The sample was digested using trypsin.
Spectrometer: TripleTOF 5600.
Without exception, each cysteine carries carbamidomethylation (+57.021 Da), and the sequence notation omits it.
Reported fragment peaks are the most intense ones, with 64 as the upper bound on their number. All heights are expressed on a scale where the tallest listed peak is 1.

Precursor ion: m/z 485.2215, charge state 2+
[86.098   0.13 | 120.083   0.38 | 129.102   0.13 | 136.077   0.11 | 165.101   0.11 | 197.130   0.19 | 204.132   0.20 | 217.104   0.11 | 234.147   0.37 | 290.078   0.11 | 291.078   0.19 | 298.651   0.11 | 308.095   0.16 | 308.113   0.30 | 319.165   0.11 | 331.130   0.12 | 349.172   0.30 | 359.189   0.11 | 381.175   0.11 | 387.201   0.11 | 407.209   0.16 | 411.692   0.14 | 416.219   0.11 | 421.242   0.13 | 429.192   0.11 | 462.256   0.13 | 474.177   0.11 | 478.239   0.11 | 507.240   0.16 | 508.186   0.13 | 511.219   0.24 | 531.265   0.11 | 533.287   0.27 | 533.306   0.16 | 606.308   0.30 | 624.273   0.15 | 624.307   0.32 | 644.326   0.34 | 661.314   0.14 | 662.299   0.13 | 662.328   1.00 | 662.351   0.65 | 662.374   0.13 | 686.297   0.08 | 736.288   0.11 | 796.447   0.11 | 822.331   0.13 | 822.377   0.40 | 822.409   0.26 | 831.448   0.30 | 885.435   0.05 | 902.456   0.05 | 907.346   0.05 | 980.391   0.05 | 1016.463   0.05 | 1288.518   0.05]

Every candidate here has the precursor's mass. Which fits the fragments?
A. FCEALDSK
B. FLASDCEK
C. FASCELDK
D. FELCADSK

It is A, FCEALDSK.

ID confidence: 99%
Identified fragments:
- 662.328: y6
- 822.377: y7
- 120.083: Imm-F
- 234.147: y2
- 644.326: y6-H2O
- 349.172: y3
- 533.287: y5
- 411.692: y7 2+
- 86.098: Imm-L/I
- 129.102: y1-H2O
- 462.256: y4
- 508.186: b4
- 736.288: b6